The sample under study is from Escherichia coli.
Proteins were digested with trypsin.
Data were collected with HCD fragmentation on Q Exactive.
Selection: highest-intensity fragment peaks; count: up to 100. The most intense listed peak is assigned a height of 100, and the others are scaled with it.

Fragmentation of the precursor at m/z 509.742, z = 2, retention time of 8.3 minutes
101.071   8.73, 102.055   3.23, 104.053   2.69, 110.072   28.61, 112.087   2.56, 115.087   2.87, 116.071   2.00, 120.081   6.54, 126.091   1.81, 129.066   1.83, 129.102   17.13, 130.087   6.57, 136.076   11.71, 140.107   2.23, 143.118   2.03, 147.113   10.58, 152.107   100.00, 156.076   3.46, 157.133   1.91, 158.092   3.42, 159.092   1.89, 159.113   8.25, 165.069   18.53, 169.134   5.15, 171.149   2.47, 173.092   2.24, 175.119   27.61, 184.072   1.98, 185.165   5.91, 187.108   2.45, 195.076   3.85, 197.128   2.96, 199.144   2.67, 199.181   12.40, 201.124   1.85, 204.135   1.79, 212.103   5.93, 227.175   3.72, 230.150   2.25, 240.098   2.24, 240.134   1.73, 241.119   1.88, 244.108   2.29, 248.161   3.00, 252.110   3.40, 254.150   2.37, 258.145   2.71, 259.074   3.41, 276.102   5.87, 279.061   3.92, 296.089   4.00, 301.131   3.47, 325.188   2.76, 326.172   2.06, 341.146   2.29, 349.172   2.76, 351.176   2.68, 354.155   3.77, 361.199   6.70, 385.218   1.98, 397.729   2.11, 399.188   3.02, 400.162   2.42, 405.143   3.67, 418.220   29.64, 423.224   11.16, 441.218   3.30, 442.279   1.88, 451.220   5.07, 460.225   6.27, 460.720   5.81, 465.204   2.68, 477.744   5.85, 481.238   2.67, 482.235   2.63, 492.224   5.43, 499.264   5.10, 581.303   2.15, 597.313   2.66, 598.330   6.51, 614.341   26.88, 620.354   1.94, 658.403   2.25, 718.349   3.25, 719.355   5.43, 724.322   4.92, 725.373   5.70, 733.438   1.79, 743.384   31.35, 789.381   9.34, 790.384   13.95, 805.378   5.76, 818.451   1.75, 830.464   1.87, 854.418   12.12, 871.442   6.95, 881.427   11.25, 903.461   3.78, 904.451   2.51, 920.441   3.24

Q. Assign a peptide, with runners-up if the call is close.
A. M(+15.99)QEK(+68.03)GWR
Confidence in the match: confident, 99%

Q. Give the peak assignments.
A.
101.07  Imm-Q
102.06  Imm-E
104.05  Imm-M
112.09  Imm-R-NH3
158.09  y1-NH3
159.09  Imm-W
175.12  y1
212.10  b2-CH4SO
259.07  b2-NH3
276.10  b2
341.15  b3-CH4SO
361.20  y2
405.14  b3
418.22  y3
477.74  precursor-CH4SO^2+
597.31  y4-NH3
614.34  y4
725.37  y5-H2O
743.38  y5
854.42  y6-NH3
871.44  y6

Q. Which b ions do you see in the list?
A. b2 and b3.

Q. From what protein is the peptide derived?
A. Phosphoglucosamine mutase (glmM, Q8X9L2), residues 315 to 321.

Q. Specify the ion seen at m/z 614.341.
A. m/z 614.341 corresponds to y4, i.e. the last 4 residues (KGWR), charge 1+.